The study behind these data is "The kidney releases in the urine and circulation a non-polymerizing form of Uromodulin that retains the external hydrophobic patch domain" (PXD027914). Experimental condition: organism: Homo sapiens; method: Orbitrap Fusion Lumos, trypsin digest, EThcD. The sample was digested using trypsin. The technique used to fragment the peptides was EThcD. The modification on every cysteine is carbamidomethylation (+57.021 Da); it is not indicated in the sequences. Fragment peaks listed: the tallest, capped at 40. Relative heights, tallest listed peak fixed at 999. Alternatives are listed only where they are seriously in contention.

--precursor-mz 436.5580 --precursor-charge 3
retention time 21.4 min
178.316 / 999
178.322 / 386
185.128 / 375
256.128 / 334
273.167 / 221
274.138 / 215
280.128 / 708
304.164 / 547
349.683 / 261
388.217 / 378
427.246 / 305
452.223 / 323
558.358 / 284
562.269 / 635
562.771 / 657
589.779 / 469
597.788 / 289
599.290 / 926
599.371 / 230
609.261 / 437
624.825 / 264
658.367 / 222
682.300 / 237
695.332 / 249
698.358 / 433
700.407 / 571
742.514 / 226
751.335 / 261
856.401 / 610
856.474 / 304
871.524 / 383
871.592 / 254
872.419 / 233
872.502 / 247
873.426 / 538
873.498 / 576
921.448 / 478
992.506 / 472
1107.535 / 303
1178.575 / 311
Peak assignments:
b(2) 185.128
c(4) 388.217
y(10)++ 562.269
y(10)++ 13C 562.771
z(11)++ 589.779
y(11)++ 597.788
z(5) 609.261
y(6) 682.300
c(7) 700.407
z(8) 921.448
c(9) 992.506
c(10) 1107.535
c(11) 1178.575
Proposed peptide: LAADRVGEYDAK - firm
Chemical formula: C56H90N16O20 | Intensity explained: 35% | Backbone bonds with an ion: 8 of 11 | Order not shown by the fragments: A3-D4, R5-V6, E8-Y9
Probably mixed in: SSVFYNR, charge 2, m/z 436.72; its peaks: b(3) 274.138, y(3) 452.223, y(4) 599.290, y(5) 698.358